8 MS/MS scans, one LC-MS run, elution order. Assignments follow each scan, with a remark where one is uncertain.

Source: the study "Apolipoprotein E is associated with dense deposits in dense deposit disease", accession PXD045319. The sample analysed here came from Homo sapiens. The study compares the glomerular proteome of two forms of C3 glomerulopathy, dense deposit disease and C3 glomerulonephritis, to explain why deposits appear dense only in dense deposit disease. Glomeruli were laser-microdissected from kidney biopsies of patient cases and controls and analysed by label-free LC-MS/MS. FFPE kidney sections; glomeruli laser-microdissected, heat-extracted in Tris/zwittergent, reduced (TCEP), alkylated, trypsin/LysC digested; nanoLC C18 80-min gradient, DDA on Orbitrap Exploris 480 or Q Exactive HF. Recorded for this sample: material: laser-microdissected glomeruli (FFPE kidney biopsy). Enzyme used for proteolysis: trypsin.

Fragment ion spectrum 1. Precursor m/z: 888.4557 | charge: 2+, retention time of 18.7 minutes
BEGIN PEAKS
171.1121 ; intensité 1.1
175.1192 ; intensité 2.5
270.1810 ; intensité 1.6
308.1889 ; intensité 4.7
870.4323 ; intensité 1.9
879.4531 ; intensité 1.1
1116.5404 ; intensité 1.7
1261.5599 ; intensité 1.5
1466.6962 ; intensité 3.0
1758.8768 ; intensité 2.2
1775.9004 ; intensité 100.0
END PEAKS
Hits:
- VAVVQYSGTGQQ[+0.9840]RPER - 40%
- VAVVQYSGTGQ[+0.9840]QRPER - 40%
Marked peaks for the leading candidate: 171.1121 is b2, 175.1192 is y1, 270.1810 is b3, 879.4531 is p-H2O++, 1116.5404 is y10, 1775.9004 is p

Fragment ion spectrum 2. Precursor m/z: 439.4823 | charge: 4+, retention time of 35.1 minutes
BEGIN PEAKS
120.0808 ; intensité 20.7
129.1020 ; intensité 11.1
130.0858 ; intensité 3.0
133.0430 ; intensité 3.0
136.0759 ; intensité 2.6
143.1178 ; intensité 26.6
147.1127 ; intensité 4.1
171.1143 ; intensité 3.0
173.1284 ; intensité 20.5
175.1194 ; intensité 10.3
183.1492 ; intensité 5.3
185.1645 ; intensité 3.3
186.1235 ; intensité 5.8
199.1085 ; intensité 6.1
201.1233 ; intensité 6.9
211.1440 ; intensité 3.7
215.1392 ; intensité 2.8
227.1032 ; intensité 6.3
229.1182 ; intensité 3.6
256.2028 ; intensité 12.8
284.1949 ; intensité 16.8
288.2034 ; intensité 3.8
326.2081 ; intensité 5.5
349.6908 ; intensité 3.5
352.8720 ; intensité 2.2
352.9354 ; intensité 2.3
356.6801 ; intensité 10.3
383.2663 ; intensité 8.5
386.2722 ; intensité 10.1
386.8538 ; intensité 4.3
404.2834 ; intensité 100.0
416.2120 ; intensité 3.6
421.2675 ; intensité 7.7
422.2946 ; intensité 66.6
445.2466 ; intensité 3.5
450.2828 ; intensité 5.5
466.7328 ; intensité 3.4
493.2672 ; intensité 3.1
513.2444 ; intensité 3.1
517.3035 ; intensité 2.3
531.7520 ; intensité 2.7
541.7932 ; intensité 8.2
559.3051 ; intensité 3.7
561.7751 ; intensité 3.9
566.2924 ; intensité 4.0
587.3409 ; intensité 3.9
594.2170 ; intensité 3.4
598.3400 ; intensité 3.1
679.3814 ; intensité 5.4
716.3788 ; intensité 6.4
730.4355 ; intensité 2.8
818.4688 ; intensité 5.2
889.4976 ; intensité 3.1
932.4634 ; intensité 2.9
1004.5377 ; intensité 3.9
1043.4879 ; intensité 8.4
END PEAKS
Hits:
- [+57.0215]-LLVVDPETDEHFKR - 90%
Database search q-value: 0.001
Order taken from the database: V4-D5, P6-E7, F12-K13
Marked peaks: 120.0808 is imm. F, 143.1178 is a1, 171.1143 is b1, 175.1194 is y1, 256.2028 is a2, 284.1949 is b2, 349.6908 is y5-H2O++, 383.2663 is b3, 386.8538 is y9+++, 416.2120 is y6++, 450.2828 is y3, 466.7328 is y7++, 587.3409 is y4, 716.3788 is y5, 932.4634 is y7, 1043.4879 is y8-H2O

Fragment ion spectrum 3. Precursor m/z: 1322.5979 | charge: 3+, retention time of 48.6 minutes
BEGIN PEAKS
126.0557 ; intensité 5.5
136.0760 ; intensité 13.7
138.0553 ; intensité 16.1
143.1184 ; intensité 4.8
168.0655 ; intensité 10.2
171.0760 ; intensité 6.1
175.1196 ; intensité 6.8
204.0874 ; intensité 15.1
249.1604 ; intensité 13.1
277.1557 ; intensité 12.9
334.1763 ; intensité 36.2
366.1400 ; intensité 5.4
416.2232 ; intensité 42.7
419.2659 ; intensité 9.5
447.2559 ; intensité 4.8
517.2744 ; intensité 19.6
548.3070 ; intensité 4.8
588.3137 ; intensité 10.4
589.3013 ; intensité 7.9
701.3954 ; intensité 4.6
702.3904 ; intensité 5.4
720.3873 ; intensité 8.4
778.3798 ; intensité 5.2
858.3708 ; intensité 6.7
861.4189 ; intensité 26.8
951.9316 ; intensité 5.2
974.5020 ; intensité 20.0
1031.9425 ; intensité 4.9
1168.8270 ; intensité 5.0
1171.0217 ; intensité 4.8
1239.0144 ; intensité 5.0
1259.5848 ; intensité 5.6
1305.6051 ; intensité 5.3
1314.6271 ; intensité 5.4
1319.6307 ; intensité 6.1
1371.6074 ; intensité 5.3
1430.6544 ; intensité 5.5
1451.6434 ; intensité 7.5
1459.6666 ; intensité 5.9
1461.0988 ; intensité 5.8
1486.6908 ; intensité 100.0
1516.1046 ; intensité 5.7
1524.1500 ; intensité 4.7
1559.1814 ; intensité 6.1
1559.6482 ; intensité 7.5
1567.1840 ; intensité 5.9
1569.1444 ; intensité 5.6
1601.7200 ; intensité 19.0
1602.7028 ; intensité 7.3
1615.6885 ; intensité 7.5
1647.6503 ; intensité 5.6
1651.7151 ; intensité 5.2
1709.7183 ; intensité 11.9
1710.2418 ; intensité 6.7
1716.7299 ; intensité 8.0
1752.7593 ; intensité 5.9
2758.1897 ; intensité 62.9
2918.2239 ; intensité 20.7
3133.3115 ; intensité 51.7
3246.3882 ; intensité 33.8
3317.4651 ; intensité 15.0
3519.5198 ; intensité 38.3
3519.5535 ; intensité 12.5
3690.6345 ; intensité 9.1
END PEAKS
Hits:
- LYGITTALSQC[+57.0215]PQGHNYC[+57.0215]SVNN[+0.9840]GGC[+57.0215]THLC[+57.0215]LATPGSR - 98%
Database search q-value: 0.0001
Order taken from the database: L1-Y2, S9-Q10, P12-V20, G23-H27, P33-S35
Marked peaks: 136.0760 is imm. Y, 175.1196 is y1, 249.1604 is a2, 277.1557 is b2, 334.1763 is b3, 416.2232 is y4, 419.2659 is a4, 447.2559 is b4, 517.2744 is y5, 548.3070 is b5, 588.3137 is y6, 701.3954 is y7, 702.3904 is b7-H2O, 720.3873 is b7, 858.3708 is y16++, 861.4189 is y8, 974.5020 is y9, 1486.6908 is y14, 1567.1840 is y28++, 1601.7200 is y15, 1709.7183 is y31++, 1716.7299 is b31-NH3++, 2758.1897 is y25, 2918.2239 is y26, 3133.3115 is y28, 3246.3882 is y29, 3317.4651 is y30, 3519.5198 is y32

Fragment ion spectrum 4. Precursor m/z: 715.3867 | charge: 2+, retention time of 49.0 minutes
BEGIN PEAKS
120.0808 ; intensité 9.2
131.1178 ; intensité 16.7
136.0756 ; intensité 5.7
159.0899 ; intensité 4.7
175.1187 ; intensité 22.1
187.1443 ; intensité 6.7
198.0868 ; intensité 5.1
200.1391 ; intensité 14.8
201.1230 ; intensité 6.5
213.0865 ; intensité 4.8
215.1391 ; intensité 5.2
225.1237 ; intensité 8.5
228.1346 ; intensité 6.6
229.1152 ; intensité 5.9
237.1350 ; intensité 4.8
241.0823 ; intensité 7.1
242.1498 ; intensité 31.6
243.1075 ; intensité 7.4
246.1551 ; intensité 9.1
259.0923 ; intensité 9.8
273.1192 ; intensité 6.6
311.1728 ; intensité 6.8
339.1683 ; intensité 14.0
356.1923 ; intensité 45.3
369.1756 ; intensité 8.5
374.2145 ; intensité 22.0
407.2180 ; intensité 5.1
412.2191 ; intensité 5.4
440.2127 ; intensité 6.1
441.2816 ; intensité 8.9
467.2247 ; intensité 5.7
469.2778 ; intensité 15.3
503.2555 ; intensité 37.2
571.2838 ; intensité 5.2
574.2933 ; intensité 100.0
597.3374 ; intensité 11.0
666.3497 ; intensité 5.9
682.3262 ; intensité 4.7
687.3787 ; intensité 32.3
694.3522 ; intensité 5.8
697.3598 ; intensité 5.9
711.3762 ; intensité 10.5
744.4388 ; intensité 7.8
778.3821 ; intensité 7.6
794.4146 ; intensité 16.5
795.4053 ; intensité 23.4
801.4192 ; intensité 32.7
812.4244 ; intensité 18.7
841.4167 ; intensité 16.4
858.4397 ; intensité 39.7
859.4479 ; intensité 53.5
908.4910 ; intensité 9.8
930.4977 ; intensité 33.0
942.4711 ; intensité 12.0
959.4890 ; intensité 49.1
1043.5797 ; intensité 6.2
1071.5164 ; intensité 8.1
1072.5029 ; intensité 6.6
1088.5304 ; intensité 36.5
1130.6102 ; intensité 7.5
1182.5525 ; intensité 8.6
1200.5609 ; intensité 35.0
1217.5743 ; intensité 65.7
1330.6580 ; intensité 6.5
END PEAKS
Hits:
- LN[+0.9840]ASIADLQSQLR - 90%
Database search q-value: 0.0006
Order taken from the database: L1-N2, L8-L12
Marked peaks: 175.1187 is y1, 201.1230 is a2, 229.1152 is b2, 369.1756 is b4-H2O, 744.4388 is y6, 859.4479 is y7, 930.4977 is y8, 1043.5797 is y9, 1130.6102 is y10

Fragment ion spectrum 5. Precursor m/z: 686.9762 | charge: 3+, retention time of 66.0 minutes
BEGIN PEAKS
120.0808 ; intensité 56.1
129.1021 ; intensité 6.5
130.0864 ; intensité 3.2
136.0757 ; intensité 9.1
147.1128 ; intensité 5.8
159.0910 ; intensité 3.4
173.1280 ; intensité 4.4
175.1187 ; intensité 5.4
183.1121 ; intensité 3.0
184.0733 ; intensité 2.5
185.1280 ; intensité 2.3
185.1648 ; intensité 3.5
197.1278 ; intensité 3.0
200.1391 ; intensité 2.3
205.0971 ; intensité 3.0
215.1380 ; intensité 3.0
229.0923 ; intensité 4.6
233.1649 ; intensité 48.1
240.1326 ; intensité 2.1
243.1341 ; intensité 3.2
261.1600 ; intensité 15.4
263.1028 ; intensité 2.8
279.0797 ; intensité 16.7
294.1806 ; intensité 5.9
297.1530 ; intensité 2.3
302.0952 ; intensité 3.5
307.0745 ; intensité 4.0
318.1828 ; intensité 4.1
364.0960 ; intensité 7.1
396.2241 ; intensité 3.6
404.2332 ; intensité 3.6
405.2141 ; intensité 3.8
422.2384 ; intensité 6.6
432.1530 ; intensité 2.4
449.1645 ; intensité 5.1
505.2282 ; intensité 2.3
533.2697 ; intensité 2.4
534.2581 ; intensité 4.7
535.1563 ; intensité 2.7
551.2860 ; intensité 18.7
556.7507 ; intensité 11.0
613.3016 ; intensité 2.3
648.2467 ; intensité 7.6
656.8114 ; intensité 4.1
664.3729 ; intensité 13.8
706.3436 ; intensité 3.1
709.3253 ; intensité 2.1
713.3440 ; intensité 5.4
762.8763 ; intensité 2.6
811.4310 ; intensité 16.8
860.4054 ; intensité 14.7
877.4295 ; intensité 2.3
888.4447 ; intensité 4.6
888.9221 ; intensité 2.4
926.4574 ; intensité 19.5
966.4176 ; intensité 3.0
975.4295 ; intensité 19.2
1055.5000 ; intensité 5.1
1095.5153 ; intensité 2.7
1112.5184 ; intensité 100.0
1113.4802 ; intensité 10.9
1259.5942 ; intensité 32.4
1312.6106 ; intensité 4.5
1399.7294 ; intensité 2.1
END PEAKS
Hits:
- C[+39.9949]YGGNLVSIHDFNFNYR - 75%
Marked peaks: 120.0808 is imm. F, 136.0757 is imm. Y, 175.1187 is y1, 229.0923 is int(GGN), 279.0797 is a2, 307.0745 is b2, 364.0960 is b3, 535.1563 is b5, 556.7507 is y8++, 613.3016 is y9++, 648.2467 is b6, 656.8114 is y10++, 706.3436 is y11++, 713.3440 is y5, 762.8763 is y12++, 860.4054 is y6, 975.4295 is y7, 1312.6106 is y10

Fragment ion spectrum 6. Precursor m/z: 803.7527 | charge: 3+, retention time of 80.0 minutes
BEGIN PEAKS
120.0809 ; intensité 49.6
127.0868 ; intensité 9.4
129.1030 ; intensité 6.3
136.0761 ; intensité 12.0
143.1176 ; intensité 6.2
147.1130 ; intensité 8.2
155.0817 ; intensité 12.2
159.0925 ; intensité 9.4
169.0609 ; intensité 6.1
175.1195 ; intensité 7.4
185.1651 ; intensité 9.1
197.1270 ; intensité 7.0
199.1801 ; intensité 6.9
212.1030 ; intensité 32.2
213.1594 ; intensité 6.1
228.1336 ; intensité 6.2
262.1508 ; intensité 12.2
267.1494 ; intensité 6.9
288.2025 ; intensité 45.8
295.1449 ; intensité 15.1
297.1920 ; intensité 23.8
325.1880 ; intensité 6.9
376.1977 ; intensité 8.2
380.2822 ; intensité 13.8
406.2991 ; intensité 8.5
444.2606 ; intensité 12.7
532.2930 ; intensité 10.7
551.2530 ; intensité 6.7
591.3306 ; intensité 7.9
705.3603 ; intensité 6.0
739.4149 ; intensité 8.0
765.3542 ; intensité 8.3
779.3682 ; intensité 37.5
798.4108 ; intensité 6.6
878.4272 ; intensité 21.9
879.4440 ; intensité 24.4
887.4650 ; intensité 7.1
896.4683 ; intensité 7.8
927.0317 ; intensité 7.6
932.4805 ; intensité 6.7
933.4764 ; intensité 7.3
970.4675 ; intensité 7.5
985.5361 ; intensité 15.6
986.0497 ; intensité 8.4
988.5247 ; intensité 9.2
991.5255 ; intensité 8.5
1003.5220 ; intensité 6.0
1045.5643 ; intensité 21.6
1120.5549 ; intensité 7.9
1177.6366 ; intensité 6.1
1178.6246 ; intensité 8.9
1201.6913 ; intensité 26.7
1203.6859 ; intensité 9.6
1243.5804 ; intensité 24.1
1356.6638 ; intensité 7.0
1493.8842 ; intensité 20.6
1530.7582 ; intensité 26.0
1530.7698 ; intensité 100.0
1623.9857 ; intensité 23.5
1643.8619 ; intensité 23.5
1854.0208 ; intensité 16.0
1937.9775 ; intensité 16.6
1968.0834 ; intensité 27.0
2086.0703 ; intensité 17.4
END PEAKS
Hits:
- GPGLFFFLPC[+57.0215]LDTYHK[+14.0157]VDLR - 30%
- GPGLFFFLPC[+57.0215]LDTYHKVD[+14.0157]LR - 5%
Marked peaks for the leading candidate: 120.0809 is imm. F, 127.0868 is a2, 136.0761 is imm. Y, 155.0817 is b2, 175.1195 is y1, 212.1030 is b3, 288.2025 is y2, 297.1920 is a4, 325.1880 is b4, 887.4650 is y14-NH3++, 1045.5643 is y8, 1530.7698 is y12, 1643.8619 is y13, 1937.9775 is y15

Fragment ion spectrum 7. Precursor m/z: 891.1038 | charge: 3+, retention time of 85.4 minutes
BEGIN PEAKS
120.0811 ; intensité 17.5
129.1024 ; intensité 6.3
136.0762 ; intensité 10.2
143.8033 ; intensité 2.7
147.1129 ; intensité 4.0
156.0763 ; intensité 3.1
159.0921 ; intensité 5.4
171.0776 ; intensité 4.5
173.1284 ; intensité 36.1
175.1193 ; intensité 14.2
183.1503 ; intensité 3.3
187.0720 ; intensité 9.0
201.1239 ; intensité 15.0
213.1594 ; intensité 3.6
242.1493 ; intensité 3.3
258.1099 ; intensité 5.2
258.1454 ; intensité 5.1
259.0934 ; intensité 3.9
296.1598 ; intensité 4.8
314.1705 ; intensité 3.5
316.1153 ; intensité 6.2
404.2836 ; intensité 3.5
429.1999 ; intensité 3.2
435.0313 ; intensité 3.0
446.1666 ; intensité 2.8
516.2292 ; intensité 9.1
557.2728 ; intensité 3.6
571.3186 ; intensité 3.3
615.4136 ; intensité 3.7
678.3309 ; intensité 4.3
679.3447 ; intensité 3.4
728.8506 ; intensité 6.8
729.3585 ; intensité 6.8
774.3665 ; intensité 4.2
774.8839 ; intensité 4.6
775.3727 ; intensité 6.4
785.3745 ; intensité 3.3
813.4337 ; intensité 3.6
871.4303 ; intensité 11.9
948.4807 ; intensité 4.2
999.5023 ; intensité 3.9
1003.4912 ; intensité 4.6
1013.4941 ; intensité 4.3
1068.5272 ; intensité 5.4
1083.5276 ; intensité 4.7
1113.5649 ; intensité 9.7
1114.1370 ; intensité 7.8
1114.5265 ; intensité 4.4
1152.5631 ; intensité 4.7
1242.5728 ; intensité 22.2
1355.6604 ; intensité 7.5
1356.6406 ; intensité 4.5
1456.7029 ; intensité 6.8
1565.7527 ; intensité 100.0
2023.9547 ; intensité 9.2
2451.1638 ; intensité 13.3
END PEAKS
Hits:
- SLGEEIQ[+0.9840]ESLKTLENQSHETLER - 50%
- SLGEEIQESLKTLENQSHETLER at M+1 - 35%
Marked peaks for the leading candidate: 173.1284 is a2, 175.1193 is y1, 201.1239 is b2, 258.1454 is b3, 316.1153 is int(GEE), 429.1999 is int(LGEE), 516.2292 is b5, 557.2728 is y9++, 678.3309 is y11++, 728.8506 is y12++, 729.3585 is y12++ isotope, 871.4303 is y7, 948.4807 is y16-H2O++, 1013.4941 is y17-NH3++, 1242.5728 is y10, 1355.6604 is y11, 1456.7029 is y12

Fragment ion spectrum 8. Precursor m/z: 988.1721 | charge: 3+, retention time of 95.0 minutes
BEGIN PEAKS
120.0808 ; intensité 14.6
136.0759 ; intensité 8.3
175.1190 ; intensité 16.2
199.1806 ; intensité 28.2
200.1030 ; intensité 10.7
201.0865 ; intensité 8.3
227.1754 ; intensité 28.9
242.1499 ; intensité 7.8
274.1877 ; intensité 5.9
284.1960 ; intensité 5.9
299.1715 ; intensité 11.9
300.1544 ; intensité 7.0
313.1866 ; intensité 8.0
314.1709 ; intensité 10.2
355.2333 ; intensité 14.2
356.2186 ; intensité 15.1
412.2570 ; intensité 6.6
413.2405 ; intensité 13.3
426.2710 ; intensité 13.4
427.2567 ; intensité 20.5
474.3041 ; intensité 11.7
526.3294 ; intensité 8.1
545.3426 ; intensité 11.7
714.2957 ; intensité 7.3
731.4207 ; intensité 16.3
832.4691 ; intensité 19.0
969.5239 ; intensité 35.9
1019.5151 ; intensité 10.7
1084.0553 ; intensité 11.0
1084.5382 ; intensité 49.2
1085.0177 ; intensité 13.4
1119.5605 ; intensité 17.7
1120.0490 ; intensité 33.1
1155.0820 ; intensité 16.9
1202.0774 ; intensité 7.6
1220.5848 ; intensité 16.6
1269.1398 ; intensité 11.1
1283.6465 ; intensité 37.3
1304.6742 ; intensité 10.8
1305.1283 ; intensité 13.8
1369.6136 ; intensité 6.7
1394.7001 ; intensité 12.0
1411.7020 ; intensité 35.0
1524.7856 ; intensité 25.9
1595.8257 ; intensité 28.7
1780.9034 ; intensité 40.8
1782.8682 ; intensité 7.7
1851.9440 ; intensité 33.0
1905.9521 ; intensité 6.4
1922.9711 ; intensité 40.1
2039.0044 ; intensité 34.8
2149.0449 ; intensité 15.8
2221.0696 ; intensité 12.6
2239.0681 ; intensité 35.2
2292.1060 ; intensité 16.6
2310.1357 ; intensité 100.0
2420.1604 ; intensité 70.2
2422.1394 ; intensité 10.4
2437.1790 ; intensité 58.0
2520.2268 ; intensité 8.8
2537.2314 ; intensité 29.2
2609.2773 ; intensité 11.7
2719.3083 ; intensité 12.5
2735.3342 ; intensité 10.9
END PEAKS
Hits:
- ILQ[+0.9840]AVQAAEDAAGQALQQADHTWATVVR - 70%
- ILQAVQ[+0.9840]AAEDAAGQALQQADHTWATVVR - 20%
Marked peaks for the leading candidate: 175.1190 is y1, 199.1806 is a2, 200.1030 is int(QA), 201.0865 is int(Q[+0.9840]A), 227.1754 is b2, 242.1499 is int(LQ), 274.1877 is y2, 299.1715 is int(AVQ), 300.1544 is int(Q[+0.9840]AV), 313.1866 is int(QAL), 314.1709 is int(LQ[+0.9840]A), 356.2186 is b3, 413.2405 is int(LQ[+0.9840]AV), 427.2567 is b4, 474.3041 is y4, 526.3294 is b5, 545.3426 is y5, 731.4207 is y6, 832.4691 is y7, 969.5239 is y8, 1019.5151 is y19++, 1084.5382 is y9, 1119.5605 is y21++, 1155.0820 is y22++, 1283.6465 is y11, 1394.7001 is b27++, 1411.7020 is y12, 1524.7856 is y13, 1595.8257 is y14, 1780.9034 is y16, 1851.9440 is y17, 1905.9521 is y18-NH3, 1922.9711 is y18, 2149.0449 is y20-H2O, 2221.0696 is y21-NH3, 2292.1060 is y22-NH3, 2420.1604 is y23-NH3, 2437.1790 is y23, 2719.3083 is y26-NH3